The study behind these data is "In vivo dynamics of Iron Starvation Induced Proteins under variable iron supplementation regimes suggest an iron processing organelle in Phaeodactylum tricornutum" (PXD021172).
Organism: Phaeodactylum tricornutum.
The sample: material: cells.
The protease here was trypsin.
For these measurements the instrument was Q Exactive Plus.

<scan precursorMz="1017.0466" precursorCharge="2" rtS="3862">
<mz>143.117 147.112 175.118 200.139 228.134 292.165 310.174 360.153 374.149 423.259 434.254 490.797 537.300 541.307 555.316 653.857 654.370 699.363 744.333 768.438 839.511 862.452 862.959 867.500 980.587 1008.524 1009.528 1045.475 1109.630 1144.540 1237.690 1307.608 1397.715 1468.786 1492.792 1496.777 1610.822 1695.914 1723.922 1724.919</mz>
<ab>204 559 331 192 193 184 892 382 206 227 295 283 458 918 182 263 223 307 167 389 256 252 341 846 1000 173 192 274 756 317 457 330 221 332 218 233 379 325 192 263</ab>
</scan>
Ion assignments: 147.112 -> y1 +K; 310.174 -> y2 +Y; 423.259 -> y3 +L; 537.300 -> y4 +N; 1492.792 -> y12; 541.307 -> b4; 768.438 -> b6 +LN; 867.500 -> b7 +V; 980.587 -> b8 +I; 490.797 -> b8²⁺; 1109.630 -> b9 +E; 555.316 -> b9²⁺; 1237.690 -> b10 +Q; 1397.715 -> b11 +C[Carbamidomethyl]; 699.363 -> b11²⁺; 1496.777 -> b12 +V; 1610.822 -> b13 +N; 1723.922 -> b14 +L; 862.452 -> b14²⁺; 292.165 -> y2-H2O; 839.511 -> a7; 1468.786 -> a12; 1695.914 -> a14; 1008.524 -> prec-NH3²⁺; 200.139 -> int LN-CO; 228.134 -> int LN; 374.149 -> int C[Carbamidomethyl]VN; 862.959 -> b14²⁺ M+1; 1724.919 -> b14 M+1
Putative peptide: RLVD[Carbamidomethyl]LNVIEQC[Carbamidomethyl]VNLYK (uncertain, 50%); [Carbamidomethyl]-RLVDLNVIEQC[Carbamidomethyl]VNLYK (outside chance, 15%)